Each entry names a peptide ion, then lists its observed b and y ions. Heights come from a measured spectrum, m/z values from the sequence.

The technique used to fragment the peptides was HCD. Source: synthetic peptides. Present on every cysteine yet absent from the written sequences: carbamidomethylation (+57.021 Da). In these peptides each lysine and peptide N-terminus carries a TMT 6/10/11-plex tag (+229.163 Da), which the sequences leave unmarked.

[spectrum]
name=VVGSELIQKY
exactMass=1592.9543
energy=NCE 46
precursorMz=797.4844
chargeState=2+
#M/Z	RelativeIntensity	ion
701.403	100	b5
329.239	90	b1
814.487	43	b6
572.361	34	b4
428.307	31	b2
539.339	26	y2
485.328	23	b3
667.398	19	y3
927.571	11	b7
780.482	8	y4
893.566	4	y5
1055.630	3	b8
1265.730	3	y9
1166.662	2	y8

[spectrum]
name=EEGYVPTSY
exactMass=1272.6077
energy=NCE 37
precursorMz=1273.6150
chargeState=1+
#M/Z	RelativeIntensity	ion
708.340	100	b4
545.277	72	b3
488.255	24	b2
359.213	18	b1
807.409	18	b5
467.214	3	y4
269.113	2	y2
182.081	1	y1
370.161	1	y3

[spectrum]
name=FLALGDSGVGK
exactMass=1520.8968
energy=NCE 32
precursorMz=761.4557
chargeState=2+
#M/Z	RelativeIntensity	ion
676.419	100	y5
561.360	95	b3
377.239	93	b1
490.323	83	b2
848.468	64	y7
846.492	58	b6
433.297	57	y2
674.444	54	b4
961.552	35	y8
1032.589	35	y9
1145.673	26	y10
376.276	22	y1
589.387	21	y4
791.446	15	y6
731.465	14	b5
532.366	11	y3
1089.614	11	b9
990.546	10	b8
933.524	8	b7
481.279	1	y8^2+

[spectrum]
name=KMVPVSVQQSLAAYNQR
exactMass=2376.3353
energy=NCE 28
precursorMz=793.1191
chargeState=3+
#M/Z	RelativeIntensity	ion
409.272	100	b3^2+
664.412	98	b8^2+
728.442	74	b9^2+
722.358	67	y6
550.849	65	b6^2+
922.474	61	y8
600.383	60	b7^2+
507.333	54	b5^2+
1050.533	43	y9
651.321	39	y5
835.442	33	y7
817.537	32	b3
1178.591	30	y10
864.018	28	b12^2+
580.284	24	y4
359.738	19	b2^2+
899.537	19	b13^2+
828.500	18	b11^2+
1199.759	15	b7
175.119	14	y1
417.220	13	y3
1560.813	13	y14
1100.690	12	b6
1364.692	12	y12
780.910	11	y14^2+
457.799	9	b4^2+
682.849	9	y12^2+
1013.658	9	b5
303.178	7	y2
589.799	6	y10^2+
718.469	6	b2
1327.817	6	b8
1277.660	5	y11
294.218	4	b1^2+
639.333	4	y11^2+

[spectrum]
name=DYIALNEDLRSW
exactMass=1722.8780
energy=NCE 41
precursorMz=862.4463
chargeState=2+
#M/Z	RelativeIntensity	ion
345.197	100	b1
561.314	56	y4
508.260	23	b2
692.382	21	b4
621.345	13	b3
292.129	10	y2
805.466	8	b5
1379.695	7	y11
205.097	6	y1
676.341	5	y5
448.230	4	y3
1163.578	4	b8
716.885	2	b10^2+
919.509	2	b6
1103.548	2	y9
1216.632	2	y10

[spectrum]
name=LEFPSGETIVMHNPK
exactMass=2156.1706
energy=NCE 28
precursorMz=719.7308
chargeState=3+
#M/Z	RelativeIntensity	ion
473.328	100	y2
843.448	55	y13^2+
587.371	43	y3
724.430	30	y4
362.719	25	y4^2+
842.932	21	b13^2+
855.471	16	y5
376.276	12	y1
428.239	12	y5^2+
619.365	12	b3
785.910	10	b12^2+
1090.562	10	b8
477.773	8	y6^2+
1203.646	8	b9
1302.714	7	b10
1433.755	7	b11
472.297	6	b2
954.539	6	y6
989.514	6	b7
343.254	5	b1
584.839	5	y8^2+
534.315	3	y7^2+
769.914	3	y12^2+
803.450	3	b5
721.387	2	y11^2+
294.189	1	y3^2+
716.418	1	b4
860.472	1	b6

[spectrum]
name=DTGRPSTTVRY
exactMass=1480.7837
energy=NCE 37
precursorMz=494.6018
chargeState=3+
#M/Z	RelativeIntensity	ion
330.187	100	b4^2+
823.431	57	y7
345.197	53	b1
569.304	52	y10^2+
523.277	46	b8^2+
503.266	38	b3
572.812	24	b9^2+
446.245	23	b2
726.378	21	y6
639.346	19	y5
538.298	15	y4
412.219	14	y7^2+
472.754	14	b7^2+
437.251	12	y3
182.081	10	y1
338.182	5	y2
518.780	5	y9^2+
422.230	3	b6^2+
378.714	2	b5^2+
490.270	2	y8^2+
1045.548	2	b8
659.367	1	b4

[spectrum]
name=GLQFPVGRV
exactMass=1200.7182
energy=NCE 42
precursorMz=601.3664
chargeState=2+
#M/Z	RelativeIntensity	ion
528.334	100	b3
675.403	88	b4
400.276	28	b2
527.330	26	y5
287.192	25	b1
674.398	13	y6
871.524	10	b6
802.457	8	y7
928.545	8	b7
331.209	7	y3
542.827	7	b8^2+
772.456	5	b5
915.541	4	y8
274.187	3	y2

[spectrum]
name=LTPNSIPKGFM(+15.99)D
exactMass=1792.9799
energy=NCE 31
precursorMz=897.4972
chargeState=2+
#M/Z	RelativeIntensity	ion
444.302	100	b2
343.254	64	b1
939.481	64	y6
855.514	57	b6
655.416	36	b8^2+
757.461	29	b10^2+
1350.693	29	y10
742.430	21	b5
683.927	14	b9^2+
830.978	14	b11^2+
1451.740	7	y11